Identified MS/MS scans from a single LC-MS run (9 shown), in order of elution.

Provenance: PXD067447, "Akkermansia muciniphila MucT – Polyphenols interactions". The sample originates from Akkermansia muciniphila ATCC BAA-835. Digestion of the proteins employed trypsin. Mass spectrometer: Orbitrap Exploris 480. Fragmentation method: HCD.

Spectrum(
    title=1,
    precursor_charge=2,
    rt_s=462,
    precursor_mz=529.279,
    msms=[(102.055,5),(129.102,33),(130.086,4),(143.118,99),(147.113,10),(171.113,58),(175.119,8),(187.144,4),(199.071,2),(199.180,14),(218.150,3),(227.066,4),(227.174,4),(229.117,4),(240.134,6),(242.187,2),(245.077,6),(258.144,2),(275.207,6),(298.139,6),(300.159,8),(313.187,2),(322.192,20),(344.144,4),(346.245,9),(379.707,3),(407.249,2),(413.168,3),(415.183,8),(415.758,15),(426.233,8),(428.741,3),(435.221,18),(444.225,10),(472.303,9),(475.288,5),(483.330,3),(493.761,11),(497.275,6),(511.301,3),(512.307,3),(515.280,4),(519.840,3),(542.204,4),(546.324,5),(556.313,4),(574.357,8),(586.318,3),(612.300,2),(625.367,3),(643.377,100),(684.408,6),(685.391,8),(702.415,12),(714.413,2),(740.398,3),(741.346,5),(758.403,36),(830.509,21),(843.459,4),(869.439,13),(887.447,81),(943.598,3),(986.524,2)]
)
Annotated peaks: 102.055: E immonium, 129.102: y1-H2O, 130.086: y1-NH3, 143.118: a2, 147.113: y1, 171.113: b2, 218.150: y2, 227.066: int ED-H2O, 229.117: int VE, 240.134: int EK-H2O, 245.077: int ED, 258.144: int EK, 298.139: int PAE, 300.159: b3, 313.187: y6-H2O^2, 322.192: y6^2, 344.144: int VED, 346.245: y3, 379.707: y7^2, 413.168: int EDPA, 415.183: b4, 426.233: int PAEK, 435.221: y8-H2O^2, 444.225: y8^2, 475.288: y4, 493.761: y9^2, 497.275: int PAEKA, 546.324: y5, 625.367: y6-H2O, 643.377: y6, 740.398: y7-H2O, 758.403: y7, 869.439: y8-H2O, 887.447: y8, 986.524: y9
Possible peptides:
1. AVEDPAEKAK | secure
Probable co-eluting peptide: TLEKAPAAEK, charge 2, m/z 529.30; its peaks: 515.280: y5, 586.318: y6, 714.413: y7, 843.459: y8

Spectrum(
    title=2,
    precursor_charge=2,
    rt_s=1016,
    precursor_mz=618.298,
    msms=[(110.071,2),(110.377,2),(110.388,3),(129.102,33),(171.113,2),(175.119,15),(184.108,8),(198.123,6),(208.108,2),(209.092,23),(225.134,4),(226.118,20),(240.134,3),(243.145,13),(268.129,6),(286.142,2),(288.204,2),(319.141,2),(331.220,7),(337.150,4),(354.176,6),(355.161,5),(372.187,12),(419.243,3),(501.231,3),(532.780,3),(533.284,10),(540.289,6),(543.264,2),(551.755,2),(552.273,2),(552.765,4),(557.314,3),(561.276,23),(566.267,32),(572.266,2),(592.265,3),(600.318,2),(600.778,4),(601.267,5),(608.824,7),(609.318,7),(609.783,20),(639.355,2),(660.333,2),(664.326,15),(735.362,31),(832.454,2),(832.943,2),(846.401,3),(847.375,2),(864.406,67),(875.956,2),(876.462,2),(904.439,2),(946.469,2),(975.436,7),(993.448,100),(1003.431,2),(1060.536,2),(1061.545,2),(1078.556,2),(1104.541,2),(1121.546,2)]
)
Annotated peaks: 175.119: y1, 225.134: b2-H2O, 226.118: b2-NH3, 243.145: b2, 288.204: y2, 354.176: b3-H2O, 355.161: b3-NH3, 372.187: b3, 419.243: y3, 501.231: b4, 533.284: y4, 552.273: y9-H2O^2, 552.765: y9-NH3^2, 561.276: y9^2, 572.266: b5, 609.783: precursor-NH3^2, 664.326: y5, 735.362: y6, 846.401: y7-H2O, 847.375: y7-NH3, 864.406: y7, 975.436: y8-H2O, 993.448: y8, 1121.546: y9
Possible peptides:
1. NKEEAMNMLR | secure

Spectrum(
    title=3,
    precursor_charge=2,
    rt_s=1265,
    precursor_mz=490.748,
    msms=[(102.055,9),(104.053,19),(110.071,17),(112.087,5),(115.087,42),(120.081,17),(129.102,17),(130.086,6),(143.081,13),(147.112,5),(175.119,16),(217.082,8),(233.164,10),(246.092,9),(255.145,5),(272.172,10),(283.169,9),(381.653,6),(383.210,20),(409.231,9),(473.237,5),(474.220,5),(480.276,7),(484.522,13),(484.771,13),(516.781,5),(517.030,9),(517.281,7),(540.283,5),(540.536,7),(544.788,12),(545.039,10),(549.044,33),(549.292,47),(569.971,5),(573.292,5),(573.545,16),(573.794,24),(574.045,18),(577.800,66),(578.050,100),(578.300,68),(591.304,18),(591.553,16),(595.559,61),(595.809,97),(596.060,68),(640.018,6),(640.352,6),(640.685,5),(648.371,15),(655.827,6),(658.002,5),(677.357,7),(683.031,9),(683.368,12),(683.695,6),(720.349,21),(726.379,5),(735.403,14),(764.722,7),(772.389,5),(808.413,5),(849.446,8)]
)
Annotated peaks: 104.053: M immonium, 120.081: F immonium, 129.102: y1-H2O, 130.086: y1-NH3, 147.112: y1, 246.092: b2, 480.276: y4, 648.371: y6, 735.403: y7, 849.446: y8
Possible peptides:
1. MNSPASFVK | probable

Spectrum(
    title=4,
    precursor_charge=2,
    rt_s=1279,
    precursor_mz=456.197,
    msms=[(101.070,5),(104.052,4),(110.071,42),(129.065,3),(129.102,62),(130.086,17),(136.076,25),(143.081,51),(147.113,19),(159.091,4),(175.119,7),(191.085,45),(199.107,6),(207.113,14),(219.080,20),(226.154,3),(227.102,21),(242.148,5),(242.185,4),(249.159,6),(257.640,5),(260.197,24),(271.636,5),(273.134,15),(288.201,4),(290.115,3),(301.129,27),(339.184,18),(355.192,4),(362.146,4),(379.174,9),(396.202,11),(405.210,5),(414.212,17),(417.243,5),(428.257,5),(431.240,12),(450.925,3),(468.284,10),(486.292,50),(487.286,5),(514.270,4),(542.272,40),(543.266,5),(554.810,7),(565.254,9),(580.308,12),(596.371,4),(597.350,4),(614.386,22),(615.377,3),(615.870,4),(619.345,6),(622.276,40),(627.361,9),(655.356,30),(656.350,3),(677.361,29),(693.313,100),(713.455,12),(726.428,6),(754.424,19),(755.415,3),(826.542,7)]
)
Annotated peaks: 104.052: M immonium, 159.091: W immonium, 175.119: y1, 191.085: a2, 219.080: b2, 290.115: b3, 362.146: y3-NH3, 379.174: y3, 565.254: y4, 622.276: y5, 693.313: y6
Possible peptides:
1. SMAGWTCR | secure
Probable co-eluting peptide: HYLQLVKPELK, charge 3, m/z 456.61; its peaks: 147.113: y1, 260.197: y2, 301.129: b2, 414.212: b3, 486.292: y4, 542.272: b4, 614.386: y5, 655.356: b5, 713.455: y6, 754.424: b6, 826.542: y7

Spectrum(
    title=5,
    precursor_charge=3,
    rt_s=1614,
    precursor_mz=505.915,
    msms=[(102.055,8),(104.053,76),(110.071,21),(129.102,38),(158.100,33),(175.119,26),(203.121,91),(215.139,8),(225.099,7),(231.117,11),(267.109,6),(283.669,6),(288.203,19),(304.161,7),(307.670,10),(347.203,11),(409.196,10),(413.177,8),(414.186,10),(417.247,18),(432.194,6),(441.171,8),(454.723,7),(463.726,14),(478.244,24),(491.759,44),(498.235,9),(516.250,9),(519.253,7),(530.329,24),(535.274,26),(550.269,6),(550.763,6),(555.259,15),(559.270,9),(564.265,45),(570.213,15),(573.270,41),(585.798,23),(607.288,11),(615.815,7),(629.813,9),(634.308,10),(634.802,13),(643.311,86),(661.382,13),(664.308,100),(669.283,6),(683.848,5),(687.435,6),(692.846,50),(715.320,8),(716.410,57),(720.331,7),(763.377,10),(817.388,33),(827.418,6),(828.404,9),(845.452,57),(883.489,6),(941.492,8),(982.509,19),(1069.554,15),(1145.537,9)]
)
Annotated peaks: 102.055: E immonium, 104.053: M immonium, 110.071: H immonium, 175.119: y1, 203.121: a2, 225.099: int SH, 231.117: b2, 267.109: int HE, 304.161: y2, 417.247: y3, 441.171: int DTSH, 491.759: y7^2, 530.329: y4, 535.274: y8^2, 585.798: y9^2, 634.308: y10-H2O^2, 634.802: y10-NH3^2, 643.311: y10^2, 692.846: y11^2, 716.410: y5, 845.452: y6, 982.509: y7
Possible peptides:
1. MVDTSHEWIIER | secure
Probable co-eluting peptide: EIGHSHPSVSNIVGEMTAR, charge 4, m/z 506.00; its peaks: 347.203: y3, 478.244: y4, 607.288: y5, 664.308: y6, 763.377: y7, 1145.537: b11

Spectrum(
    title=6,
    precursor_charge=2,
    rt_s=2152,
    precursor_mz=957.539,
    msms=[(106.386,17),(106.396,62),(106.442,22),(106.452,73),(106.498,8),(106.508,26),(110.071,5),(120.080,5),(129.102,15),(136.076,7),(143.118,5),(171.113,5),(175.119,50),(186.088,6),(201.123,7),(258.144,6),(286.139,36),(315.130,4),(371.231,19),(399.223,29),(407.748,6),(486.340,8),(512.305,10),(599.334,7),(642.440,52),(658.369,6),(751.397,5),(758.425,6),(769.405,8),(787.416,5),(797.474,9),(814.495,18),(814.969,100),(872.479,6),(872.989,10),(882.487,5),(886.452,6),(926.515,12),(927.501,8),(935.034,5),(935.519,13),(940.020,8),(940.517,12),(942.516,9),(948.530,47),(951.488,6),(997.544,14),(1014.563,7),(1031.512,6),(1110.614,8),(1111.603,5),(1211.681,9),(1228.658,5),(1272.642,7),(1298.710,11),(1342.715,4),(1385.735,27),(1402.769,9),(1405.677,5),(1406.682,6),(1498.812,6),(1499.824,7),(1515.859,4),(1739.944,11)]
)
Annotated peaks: 143.118: a2, 171.113: b2, 175.119: y1, 201.123: int IS, 258.144: a3, 286.139: b3, 371.231: a4, 399.223: b4, 486.340: y4, 512.305: b5, 599.334: b6, 642.440: y5, 658.369: y12^2, 758.425: y14^2, 769.405: b8-H2O, 787.416: b8, 797.474: y7-NH3, 814.495: y7, 814.969: y15^2, 872.479: y16^2, 882.487: b9-H2O, 926.515: y8-NH3, 948.530: precursor-H2O^2, 997.544: y9-NH3, 1014.563: y9, 1110.614: y10-NH3, 1211.681: y11-NH3, 1272.642: b13, 1298.710: y12-NH3, 1385.735: y13-NH3, 1402.769: y13, 1498.812: y14-NH3, 1499.824: y14-NH3 isotope, 1515.859: y14, 1739.944: b17
Possible peptides:
1. AVDIISSTLAEGDRVVIR | secure

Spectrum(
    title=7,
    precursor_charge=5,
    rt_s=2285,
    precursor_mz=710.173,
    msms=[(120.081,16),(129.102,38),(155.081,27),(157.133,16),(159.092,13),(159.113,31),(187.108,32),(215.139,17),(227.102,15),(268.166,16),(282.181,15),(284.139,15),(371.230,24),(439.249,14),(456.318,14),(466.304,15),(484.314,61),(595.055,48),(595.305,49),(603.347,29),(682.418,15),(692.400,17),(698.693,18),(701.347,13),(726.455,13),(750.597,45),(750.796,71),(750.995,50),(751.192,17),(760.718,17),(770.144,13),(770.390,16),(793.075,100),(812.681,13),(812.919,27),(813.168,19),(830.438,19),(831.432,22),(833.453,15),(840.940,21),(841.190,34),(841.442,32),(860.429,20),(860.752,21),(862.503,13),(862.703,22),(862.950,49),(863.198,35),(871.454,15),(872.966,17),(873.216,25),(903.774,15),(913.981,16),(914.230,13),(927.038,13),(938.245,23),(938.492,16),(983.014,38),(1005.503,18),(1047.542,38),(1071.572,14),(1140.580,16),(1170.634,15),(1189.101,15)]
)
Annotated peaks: 120.081: F immonium, 129.102: y1-H2O, 159.092: W immonium, 159.113: y3^2, 187.108: b2, 282.181: b3-H2O, 371.230: int SLGI, 603.347: y6, 698.693: y19^3, 726.455: b7, 760.718: y20^3, 793.075: y21^3, 833.453: y8, 860.429: y23^3, 983.014: y18^2, 1005.503: y10, 1047.542: y19^2, 1140.580: y20^2, 1170.634: b11, 1189.101: y21^2
Possible peptides:
1. VSLGIKQLESDPWESINDRFKVGDMVTGQVAK | probable

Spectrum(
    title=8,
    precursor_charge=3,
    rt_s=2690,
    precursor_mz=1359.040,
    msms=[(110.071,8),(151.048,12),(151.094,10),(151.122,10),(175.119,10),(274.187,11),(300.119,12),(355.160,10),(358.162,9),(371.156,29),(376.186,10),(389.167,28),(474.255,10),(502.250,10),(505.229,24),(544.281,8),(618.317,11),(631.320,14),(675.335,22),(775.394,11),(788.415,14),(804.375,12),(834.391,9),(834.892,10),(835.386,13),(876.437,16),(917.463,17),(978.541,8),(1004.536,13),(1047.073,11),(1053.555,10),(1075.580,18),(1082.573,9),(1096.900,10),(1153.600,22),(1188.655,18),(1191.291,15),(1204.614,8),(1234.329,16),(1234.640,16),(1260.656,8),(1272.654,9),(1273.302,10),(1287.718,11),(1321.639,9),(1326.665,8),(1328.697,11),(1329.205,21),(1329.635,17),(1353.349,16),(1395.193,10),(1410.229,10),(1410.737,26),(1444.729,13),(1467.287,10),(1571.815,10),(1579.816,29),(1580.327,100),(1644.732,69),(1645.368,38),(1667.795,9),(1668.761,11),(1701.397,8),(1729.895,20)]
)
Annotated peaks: 110.071: H immonium, 175.119: y1, 274.187: y2, 358.162: int DEL, 376.186: b3, 505.229: b4, 618.317: b5, 675.335: b6, 775.394: y7, 788.415: b7, 876.437: y8, 917.463: b8, 1004.536: y9, 1075.580: y10, 1188.655: y11, 1287.718: y12, 1328.697: y25^2, 1329.205: y25^2 isotope, 1353.349: precursor-NH3^3, 1410.229: y26^2, 1410.737: y26^2 isotope, 1579.816: y29^2, 1580.327: y29^2 isotope
Possible peptides:
1. LFDELGIEPEIYHLNEAHGLAAAFHVLAKTGSVEEVR | probable

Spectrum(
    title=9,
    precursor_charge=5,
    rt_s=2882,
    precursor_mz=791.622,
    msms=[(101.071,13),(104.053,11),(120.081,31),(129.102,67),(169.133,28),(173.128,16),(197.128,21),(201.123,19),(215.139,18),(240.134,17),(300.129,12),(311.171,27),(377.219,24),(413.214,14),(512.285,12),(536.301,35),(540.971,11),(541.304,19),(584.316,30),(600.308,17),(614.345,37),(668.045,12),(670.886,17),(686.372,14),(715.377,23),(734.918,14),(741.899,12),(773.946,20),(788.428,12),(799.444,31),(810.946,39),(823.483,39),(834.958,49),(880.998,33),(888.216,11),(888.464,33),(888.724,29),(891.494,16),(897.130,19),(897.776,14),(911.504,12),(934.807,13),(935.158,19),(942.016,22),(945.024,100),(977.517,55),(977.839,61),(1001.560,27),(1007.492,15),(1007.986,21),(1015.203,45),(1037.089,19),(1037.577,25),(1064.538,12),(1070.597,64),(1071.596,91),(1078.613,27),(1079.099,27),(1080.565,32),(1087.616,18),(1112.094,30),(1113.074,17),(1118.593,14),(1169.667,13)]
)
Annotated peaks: 101.071: Q immonium, 120.081: F immonium, 173.128: a2, 201.123: b2, 240.134: b3-H2O, 715.377: b7, 741.899: y12^2, 897.130: y22^3, 911.504: b9, 934.807: y23^3, 977.517: y25^3, 1015.203: y26^3, 1080.565: y28^3, 1112.094: y18^2, 1118.593: y29^3
Possible peptides:
1. VTGFPVNPVLGALAEEHPLSWKEGEPFRVLYFAQR | probable
Probable co-eluting peptide: GNQIVPILSWVEAR, charge 2, m/z 791.44; its peaks: 300.129: b3, 413.214: b4, 512.285: b5, 1070.597: y9, 1169.667: y10